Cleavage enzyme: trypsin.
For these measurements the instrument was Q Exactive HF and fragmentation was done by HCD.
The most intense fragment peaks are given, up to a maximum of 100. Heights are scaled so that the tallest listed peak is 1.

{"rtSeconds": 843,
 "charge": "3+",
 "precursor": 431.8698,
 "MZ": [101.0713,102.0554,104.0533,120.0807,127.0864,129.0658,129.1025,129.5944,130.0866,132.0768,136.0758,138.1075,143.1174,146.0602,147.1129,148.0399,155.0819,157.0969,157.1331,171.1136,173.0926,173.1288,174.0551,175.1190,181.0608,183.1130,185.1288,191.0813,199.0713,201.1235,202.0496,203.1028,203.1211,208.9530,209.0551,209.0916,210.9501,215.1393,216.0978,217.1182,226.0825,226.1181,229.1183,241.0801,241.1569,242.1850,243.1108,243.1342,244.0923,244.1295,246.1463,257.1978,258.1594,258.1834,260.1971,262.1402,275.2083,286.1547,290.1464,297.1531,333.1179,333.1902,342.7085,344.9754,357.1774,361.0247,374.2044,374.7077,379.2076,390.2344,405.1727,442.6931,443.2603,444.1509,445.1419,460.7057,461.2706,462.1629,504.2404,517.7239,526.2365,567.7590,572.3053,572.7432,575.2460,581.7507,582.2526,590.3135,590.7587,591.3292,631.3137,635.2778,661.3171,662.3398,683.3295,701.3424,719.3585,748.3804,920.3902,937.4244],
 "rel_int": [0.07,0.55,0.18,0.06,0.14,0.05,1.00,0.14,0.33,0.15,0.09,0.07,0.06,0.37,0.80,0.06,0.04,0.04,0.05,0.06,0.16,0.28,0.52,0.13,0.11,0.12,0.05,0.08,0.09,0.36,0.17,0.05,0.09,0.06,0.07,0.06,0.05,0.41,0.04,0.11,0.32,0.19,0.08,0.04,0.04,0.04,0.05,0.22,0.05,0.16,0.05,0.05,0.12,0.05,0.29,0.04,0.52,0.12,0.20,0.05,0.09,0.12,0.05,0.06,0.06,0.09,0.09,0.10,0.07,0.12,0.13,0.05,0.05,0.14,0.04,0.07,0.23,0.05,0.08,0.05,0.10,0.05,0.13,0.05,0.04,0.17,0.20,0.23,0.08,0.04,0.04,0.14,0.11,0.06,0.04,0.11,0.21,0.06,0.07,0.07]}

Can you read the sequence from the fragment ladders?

The neutral mass of the precursor (m/z 431.8698, 3+) is 1292.588 Da.

Series: y; read from: C-terminus; start: water plus a proton (19.018):
y1 147.1129: +128.0951 = K
y2 275.2083: +128.0954 = K
y3 390.2344: +115.0261 = D
y4 461.2706: +71.0362 = A
y5 590.3135: +129.0429 = E
y6 719.3585: +129.0450 = E
y? 937.4244: +218.0659 = tentatively A + M(+15.99), or M + S, order unknown
Going from the last y ion to the whole peptide (MH+): 356.17 = an unassigned stretch

The b ions, taken from the N-terminus, build up from a proton (1.007):
b2 243.1342: +242.1269 = tentatively E + L/I, or K + N, order unknown
b3 357.1774: +114.0432 = N
b? 575.2460: +218.0686 = tentatively A + M(+15.99), or M + S, order unknown

Combined: [gap 242.1269]N[gap 218.0686]EEADKK. These steps give only the mass of each gap.

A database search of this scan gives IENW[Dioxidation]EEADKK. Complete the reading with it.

The gap of 242.1269 is IE, calculated 242.127.
The gap of 218.0686 is W[Dioxidation], calculated 218.069.
The peptide's calculated mass is 1292.588 Da.

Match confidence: 0.90
Assignments:
  147.1129 y1
  275.2083 y2
  138.1075 y2(2+)
  390.2344 y3
  461.2706 y4
  590.3135 y5
  719.3585 y6
  937.4244 y7
  526.2365 y8(2+)
  590.7587 y9(2+)
  243.1342 b2
  357.1774 b3
  575.2460 b4
  129.1025 y1-H2O
  130.0866 y1-NH3
  257.1978 y2-H2O
  258.1834 y2-NH3
  129.5944 y2-NH3(2+)
  443.2603 y4-H2O
  572.3053 y5-H2O
  701.3424 y6-H2O
  920.3902 y7-NH3
  460.7057 y7-NH3(2+)
  517.7239 y8-NH3(2+)
  581.7507 y9-H2O(2+)
  582.2526 y9-NH3(2+)
  215.1393 a2
  444.1509 internal ENW[Dioxidation]-H2O
  462.1629 internal ENW[Dioxidation]
  102.0554 immonium E